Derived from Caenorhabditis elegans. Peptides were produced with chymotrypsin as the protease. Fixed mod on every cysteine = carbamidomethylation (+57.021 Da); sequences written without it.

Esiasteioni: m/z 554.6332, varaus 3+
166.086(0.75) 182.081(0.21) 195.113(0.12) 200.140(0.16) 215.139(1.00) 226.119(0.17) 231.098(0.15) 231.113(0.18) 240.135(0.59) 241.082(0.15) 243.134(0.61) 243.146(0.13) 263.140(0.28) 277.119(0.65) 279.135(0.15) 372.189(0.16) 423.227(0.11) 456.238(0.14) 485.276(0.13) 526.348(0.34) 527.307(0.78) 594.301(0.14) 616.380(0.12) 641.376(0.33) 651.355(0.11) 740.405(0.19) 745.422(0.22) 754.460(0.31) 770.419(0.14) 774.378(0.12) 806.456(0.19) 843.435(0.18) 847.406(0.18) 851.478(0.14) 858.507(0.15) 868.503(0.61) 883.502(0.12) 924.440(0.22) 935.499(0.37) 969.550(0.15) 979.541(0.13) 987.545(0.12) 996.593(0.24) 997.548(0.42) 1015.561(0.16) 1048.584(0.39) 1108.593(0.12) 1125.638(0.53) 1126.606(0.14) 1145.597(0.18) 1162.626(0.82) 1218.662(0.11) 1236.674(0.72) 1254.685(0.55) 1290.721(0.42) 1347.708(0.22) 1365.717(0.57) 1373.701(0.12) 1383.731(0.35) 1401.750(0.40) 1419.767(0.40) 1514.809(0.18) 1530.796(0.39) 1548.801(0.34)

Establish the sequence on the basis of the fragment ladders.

The precursor has m/z 554.6332 and charge 3+, which gives a neutral mass of 1660.878 Da.

Take water plus a proton (19.018) as the start and read the y series from the C-terminus:
y1 166.086: +147.068 = F
y3 423.227: +257.141 = a mass that would fit E + K, or R + T
y 806.456: +383.229 = an unresolved gap
y 935.499: +129.043 = E
y 1048.584: +113.085 = L/I
y 1162.626: +114.042 = N
y 1290.721: +128.095 = K
y 1419.767: +129.046 = E
y 1548.801: +129.034 = E
End of the y ladder to MH+: 113.08 = L/I

b ladder, read from the N-terminal end, beginning with a proton (1.007):
b2 243.134: +242.127 = a mass that would fit E + L/I, or K + N
b 1125.638: +882.504 = an unresolved gap

The complement of y 806.456 lies 269.20 from b 1125.638: a mass that would fit L/I + R
The complement of y 423.227 lies 114.03 from b 1125.638: N

From these steps alone: LEEKNLE<269.20>N<257.141>F. Mass does not tell L from I, so L stands for either.

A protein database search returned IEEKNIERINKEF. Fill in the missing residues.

The gap of 269.20 is RI, calculated 269.185.
The gap of 257.141 is KE, calculated 257.138.
Its calculated mass is 1660.878 Da, and the precursor gives 1660.878.

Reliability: confident, 99%
Assignments: [(166.086, "y1"), (215.139, "a2"), (243.134, "b2"), (243.146, "internal KN"), (277.119, "y2-H2O"), (372.189, "internal EKN"), (423.227, "y3"), (485.276, "internal EKNI"), (806.456, "y6"), (935.499, "y7"), (1048.584, "y8"), (1125.638, "b9"), (1145.597, "y9-NH3"), (1162.626, "y9"), (1290.721, "y10"), (1401.750, "y11-H2O"), (1419.767, "y11"), (1530.796, "y12-H2O"), (1548.801, "y12")]